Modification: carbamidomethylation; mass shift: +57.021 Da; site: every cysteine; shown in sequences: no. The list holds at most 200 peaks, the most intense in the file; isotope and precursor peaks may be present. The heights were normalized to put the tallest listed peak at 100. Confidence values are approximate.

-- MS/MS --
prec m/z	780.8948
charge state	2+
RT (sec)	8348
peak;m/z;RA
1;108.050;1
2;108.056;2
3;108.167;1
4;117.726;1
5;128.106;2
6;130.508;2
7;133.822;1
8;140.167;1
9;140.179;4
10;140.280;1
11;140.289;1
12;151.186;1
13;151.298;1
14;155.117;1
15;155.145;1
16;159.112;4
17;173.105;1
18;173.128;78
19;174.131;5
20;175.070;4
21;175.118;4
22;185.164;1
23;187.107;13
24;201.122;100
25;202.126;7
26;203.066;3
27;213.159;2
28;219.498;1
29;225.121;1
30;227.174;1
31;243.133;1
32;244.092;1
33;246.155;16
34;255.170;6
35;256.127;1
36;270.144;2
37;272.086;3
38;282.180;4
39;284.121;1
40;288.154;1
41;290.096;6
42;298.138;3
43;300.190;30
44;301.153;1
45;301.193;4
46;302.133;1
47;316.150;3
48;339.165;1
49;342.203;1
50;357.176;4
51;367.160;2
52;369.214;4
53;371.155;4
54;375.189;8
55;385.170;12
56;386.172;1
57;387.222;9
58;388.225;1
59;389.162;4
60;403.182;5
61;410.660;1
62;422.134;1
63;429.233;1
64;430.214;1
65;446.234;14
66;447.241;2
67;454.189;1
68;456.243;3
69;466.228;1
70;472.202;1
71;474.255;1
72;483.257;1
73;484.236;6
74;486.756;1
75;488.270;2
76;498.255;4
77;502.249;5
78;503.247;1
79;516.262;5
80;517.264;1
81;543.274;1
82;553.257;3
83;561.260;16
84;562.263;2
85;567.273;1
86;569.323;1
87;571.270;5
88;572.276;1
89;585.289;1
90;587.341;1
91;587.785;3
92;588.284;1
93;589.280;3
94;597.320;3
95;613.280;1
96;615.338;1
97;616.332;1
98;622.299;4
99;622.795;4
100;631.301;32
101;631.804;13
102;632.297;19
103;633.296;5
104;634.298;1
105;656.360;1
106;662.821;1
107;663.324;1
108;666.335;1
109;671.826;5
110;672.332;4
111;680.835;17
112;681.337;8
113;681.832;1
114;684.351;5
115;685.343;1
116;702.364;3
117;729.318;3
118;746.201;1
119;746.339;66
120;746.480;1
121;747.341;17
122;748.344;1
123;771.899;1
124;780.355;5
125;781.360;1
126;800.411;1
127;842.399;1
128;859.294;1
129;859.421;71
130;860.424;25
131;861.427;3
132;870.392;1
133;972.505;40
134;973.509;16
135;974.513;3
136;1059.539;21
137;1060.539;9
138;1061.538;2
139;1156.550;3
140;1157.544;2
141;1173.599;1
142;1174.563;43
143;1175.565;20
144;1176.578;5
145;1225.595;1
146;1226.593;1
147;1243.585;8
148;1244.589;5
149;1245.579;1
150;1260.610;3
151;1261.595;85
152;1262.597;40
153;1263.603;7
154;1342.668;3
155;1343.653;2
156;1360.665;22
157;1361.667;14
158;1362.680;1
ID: SIVSN[Deamidated]SIINADAEAR 0.99
Calculated mass: 1559.7791 Da
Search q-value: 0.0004
Measured neutral mass: 1559.775 Da
Interpreted peaks: 159.112 is internal-VS-CO; 173.128 is a2; 174.131 is a2 13C; 175.070 is internal-SN[Deamidated]-CO; 175.118 is y1; 185.164 is internal-IV-CO; 187.107 is internal-VS; 201.122 is b2; 202.126 is b2 13C; 203.066 is internal-SN[Deamidated]; 213.159 is internal-IV; 227.174 is internal-II; 246.155 is y2; 272.086 is internal-SN[Deamidated]S-H2O; 282.180 is b3-H2O; 284.121 is internal-VSN[Deamidated]-H2O; 290.096 is internal-SN[Deamidated]S; 298.138 is internal-N[Deamidated]SI-H2O; 300.190 is b3; 301.193 is b3 13C; 302.133 is internal-VSN[Deamidated]; 316.150 is internal-N[Deamidated]SI; 369.214 is b4-H2O; 387.222 is b4; 388.225 is b4 13C; 389.162 is internal-VSN[Deamidated]S; 403.182 is internal-SN[Deamidated]SI; 429.233 is internal-N[Deamidated]SII; 430.214 is y8²⁺; 446.234 is y4; 447.241 is y4 13C; 474.255 is a5; 484.236 is b5-H2O; 486.756 is y9²⁺; 502.249 is b5; 561.260 is y5; 562.263 is y5 13C; 571.270 is b6-H2O; 572.276 is b6-H2O 13C; 587.785 is y11²⁺; 588.284 is y11²⁺ 13C; 589.280 is b6; 622.299 is y12-H2O²⁺; 622.795 is y12-H2O²⁺ 13C; 631.301 is y12²⁺; 631.804 is y12²⁺ 13C; 632.297 is y6; 633.296 is y6 13C; 634.298 is y6 13C2; 671.826 is y13-H2O²⁺; 672.332 is y13-H2O²⁺ 13C; 680.835 is y13²⁺; 681.337 is y13²⁺ 13C; 684.351 is b7-H2O; 685.343 is b7-NH3; 702.364 is b7; 729.318 is y7-NH3; 746.339 is y7; 747.341 is y7 13C; 748.344 is y7 13C2; 842.399 is y8-NH3; 859.421 is y8; 860.424 is y8 13C; 861.427 is y8 13C2; 972.505 is y9; 973.509 is y9 13C; 974.513 is y9 13C2; 1059.539 is y10; 1060.539 is y10 13C; 1061.538 is y10 13C2; 1156.550 is y11-H2O; 1157.544 is y11-H2O 13C; 1174.563 is y11; 1175.565 is y11 13C; 1176.578 is y11 13C2; 1243.585 is y12-H2O; 1244.589 is y12-H2O 13C; 1261.595 is y12; 1262.597 is y12 13C; 1263.603 is y12 13C2; 1360.665 is y13; 1361.667 is y13 13C; 1362.680 is y13 13C2

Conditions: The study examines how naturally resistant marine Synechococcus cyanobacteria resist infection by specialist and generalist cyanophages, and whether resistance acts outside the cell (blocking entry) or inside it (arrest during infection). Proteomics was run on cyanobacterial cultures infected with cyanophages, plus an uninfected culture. The sample: organism: Synechococcus; treatment: cyanophage infection. Peptides were generated by digestion with trypsin. Data were collected with HCD fragmentation on Q Exactive.